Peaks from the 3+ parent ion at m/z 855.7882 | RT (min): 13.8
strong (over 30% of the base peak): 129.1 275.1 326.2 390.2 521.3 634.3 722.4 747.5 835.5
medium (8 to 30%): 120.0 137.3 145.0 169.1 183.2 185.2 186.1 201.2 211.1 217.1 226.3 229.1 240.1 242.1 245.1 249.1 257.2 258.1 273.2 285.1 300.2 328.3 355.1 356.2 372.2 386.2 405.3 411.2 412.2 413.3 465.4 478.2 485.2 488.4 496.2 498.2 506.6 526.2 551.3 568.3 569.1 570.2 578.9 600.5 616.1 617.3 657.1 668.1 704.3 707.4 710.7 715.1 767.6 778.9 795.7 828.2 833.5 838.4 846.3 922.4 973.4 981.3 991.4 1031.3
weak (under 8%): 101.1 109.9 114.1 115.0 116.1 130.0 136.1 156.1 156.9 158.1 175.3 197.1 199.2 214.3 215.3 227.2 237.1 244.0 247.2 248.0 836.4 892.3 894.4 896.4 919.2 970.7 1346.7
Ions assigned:
y5 634.3
y4 521.3
y3 390.2
y6 747.5
y2 275.1
b7 835.5
b6 722.4
y1-H2O 129.1
y3-H2O 372.2
y5-NH3 617.3
b8 or y17++ 922.4
b2 242.1
y14++ 778.9
b12++ 668.1
b3 405.3
b7 13C 836.4
imm Y 136.1
a2 214.3
a1 101.1
y12 1346.7
Peptide: KLYTSEISSPIDISGQVILMDQK
Est. probability: 99%
Lower-ranked matches: none close
PTMs: none | Monoisotopic mass: 2564.3408 Da | Explained intensity: 31% | Bonds covered: 12 of 22 | Observed mass: 2564.343 Da | Residues the ladder does not order: K1-L2, T4-E6, P10-I11, I13-V17, Q22-K23

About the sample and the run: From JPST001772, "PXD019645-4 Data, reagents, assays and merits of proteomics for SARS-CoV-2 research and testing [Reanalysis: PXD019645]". Spectral libraries for DIA and PRM assays of viral proteins were also generated. The protease here was trypsin. MS used: Orbitrap Fusion Lumos. Low-resolution MS/MS; allow 0.5 m/z on fragment masses.